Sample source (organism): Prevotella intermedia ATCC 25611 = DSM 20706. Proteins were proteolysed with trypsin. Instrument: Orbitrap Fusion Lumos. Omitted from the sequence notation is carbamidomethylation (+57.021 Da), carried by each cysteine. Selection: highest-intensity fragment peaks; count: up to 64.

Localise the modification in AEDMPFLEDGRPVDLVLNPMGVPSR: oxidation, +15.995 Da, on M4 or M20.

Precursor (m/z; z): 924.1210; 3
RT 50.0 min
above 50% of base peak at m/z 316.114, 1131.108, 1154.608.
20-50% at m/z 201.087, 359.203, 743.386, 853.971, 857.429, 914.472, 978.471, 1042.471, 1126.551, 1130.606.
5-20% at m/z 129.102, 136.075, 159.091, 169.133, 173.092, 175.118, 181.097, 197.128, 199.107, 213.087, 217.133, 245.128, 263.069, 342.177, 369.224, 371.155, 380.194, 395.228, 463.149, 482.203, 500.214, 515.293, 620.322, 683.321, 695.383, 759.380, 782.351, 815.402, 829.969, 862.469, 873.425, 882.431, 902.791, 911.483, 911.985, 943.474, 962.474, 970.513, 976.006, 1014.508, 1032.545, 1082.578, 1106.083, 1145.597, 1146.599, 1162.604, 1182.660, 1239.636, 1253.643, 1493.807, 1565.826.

For y7 at 743.386, y16(2+) at 853.971 and y21(2+) at 1154.608, M4 gives a match and placement on M20 gives none. It is on M4, making the peptide AEDM(ox)PFLEDGRPVDLVLNPMGVPSR.

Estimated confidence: firm, 99%
Identified fragments: b3 (316.114); y21(2+) (1154.608); y7 (743.386); y16(2+) (853.971); b2 (201.087); y3 (359.203); y8 (857.429); y1 (175.118); a2 (173.092); y5 (515.293); y9 (970.513); y19(2+) (1032.545); y11 (1182.660); y3-NH3 (342.177); y17(2+) iso1 (911.985); y18(2+) (976.006); PF internal (245.128); y14 (1493.807); prec-CH4SO(3+) (902.791); DM(ox) internal (263.069); y17(2+) (911.483); b4 (463.149); PV internal (197.128); PV-CO internal (169.133); y20(2+) (1106.083); PF-CO internal (217.133); y21-H2O(2+) (1145.597)